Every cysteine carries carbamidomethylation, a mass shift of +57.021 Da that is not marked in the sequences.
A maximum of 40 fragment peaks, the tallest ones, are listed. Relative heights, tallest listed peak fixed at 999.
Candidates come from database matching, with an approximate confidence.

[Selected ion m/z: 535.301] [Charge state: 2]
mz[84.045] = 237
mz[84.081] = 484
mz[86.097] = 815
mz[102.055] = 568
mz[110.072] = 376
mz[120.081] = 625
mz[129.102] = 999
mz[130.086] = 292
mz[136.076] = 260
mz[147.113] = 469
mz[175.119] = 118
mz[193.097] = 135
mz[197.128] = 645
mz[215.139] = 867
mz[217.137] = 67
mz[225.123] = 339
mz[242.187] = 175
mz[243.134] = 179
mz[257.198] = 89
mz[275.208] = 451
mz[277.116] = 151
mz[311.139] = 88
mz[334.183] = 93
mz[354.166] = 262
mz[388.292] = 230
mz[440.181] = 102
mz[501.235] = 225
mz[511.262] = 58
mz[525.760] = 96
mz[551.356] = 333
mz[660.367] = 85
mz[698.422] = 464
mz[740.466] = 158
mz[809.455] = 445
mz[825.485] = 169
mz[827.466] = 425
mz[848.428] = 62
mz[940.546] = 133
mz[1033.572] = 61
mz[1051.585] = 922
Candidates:
1. ELEFYIKK (prob. 0.99)
Molecular formula: C52H80N10O14
Monoisotopic mass: 1068.5855 Da
Bond coverage: 7 of 7
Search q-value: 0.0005
Species: Nematostella vectensis
Precursor neutral mass: 1068.587 Da
Fragment annotation:
147.113,y1
275.208,y2
388.292,y3
551.356,y4
698.422,y5
827.466,y6
940.546,y7
243.134,b2
129.102,y1-H2O
130.086,y1-NH3
257.198,y2-H2O
809.455,y6-H2O
225.123,b2-H2O
354.166,b3-H2O
501.235,b4-H2O
102.055,a1
215.139,a2
242.187,int. IK
277.116,int. EF
311.139,int. FY
440.181,int. EFY
84.045,imm E-H2O
84.081,imm K-NH3
86.097,imm L/I
120.081,imm F
136.076,imm Y

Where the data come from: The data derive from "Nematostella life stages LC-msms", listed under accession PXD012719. The material is from Nematostella vectensis. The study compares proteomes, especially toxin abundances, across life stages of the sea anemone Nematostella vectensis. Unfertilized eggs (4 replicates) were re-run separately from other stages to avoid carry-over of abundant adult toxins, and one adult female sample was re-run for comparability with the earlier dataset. The enzyme used for digestion was trypsin. MS instrument: Q Exactive. The software merged each recognised isotope cluster into one peak at charge 1.